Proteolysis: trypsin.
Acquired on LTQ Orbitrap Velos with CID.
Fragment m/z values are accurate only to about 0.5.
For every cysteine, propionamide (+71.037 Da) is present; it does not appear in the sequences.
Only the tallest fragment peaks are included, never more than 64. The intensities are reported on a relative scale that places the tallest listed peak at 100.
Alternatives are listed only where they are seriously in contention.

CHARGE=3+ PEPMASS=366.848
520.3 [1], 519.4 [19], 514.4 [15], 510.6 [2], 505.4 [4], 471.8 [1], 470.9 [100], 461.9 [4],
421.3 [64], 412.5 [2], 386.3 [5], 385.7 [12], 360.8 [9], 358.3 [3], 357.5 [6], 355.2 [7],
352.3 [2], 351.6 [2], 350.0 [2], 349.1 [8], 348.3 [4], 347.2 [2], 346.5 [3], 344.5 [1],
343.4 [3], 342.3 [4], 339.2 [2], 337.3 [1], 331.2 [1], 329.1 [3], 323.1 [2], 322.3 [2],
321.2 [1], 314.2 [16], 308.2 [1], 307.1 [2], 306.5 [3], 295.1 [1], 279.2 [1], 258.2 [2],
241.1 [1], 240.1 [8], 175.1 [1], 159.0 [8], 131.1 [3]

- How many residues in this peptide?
  It has 11 residues.

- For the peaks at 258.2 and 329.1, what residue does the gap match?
  That is a gap of 70.9, so it matches alanine (A) (residue mass 71.0).

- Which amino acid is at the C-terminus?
  R (arginine).

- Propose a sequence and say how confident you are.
  ASVASAGNEHR
How sure: high
Could also be: n/a

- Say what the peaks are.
  131.1  a2
159.0  b2
240.1  b3-H2O
258.2  b3
314.2  y9+++
329.1  b4
342.3  y6++
360.8  precursor-H2O+++
385.7  y7++
421.3  y8++
470.9  y9++
514.4  y10++

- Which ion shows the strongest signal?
  m/z 470.9 represents y9++, namely the last 9 residues (VASAGNEHR), charge 2+.

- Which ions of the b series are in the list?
  b2, b3 and b4.

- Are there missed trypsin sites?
  The peptide contains none.